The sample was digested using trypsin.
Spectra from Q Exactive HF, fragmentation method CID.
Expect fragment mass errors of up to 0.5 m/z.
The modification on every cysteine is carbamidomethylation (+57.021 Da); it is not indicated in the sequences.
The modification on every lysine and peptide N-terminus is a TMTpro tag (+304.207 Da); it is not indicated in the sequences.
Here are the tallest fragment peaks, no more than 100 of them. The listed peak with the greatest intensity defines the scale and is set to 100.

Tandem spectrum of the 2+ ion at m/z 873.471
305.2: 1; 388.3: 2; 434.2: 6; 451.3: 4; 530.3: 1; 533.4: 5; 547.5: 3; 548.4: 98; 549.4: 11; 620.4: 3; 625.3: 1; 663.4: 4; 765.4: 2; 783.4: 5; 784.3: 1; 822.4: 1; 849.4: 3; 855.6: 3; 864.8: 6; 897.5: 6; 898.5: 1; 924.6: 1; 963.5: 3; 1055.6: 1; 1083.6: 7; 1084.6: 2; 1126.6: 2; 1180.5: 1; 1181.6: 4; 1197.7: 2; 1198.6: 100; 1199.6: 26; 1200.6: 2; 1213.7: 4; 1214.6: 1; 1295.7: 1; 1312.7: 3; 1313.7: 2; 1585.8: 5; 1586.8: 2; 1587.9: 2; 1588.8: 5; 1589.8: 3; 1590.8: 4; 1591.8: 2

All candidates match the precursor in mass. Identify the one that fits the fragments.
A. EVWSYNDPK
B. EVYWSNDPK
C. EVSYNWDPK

C

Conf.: 99%
Fragment matches: 434.2 b(1), 451.3 y(1), 530.3 y(2)-H2O, 533.4 b(2), 548.4 y(2), 549.4 y(2) M+1, 620.4 b(3), 663.4 y(3), 765.4 b(4)-H2O, 783.4 b(4), 784.3 b(4) M+1, 849.4 y(4), 897.5 b(5), 898.5 b(5) M+1, 963.5 y(5), 1083.6 b(6), 1084.6 b(6) M+1, 1180.5 b(7)-H2O, 1181.6 b(7)-NH3, 1198.6 b(7), 1199.6 b(7) M+1, 1213.7 y(7), 1214.6 y(7) M+1, 1312.7 y(8), 1313.7 y(8) M+1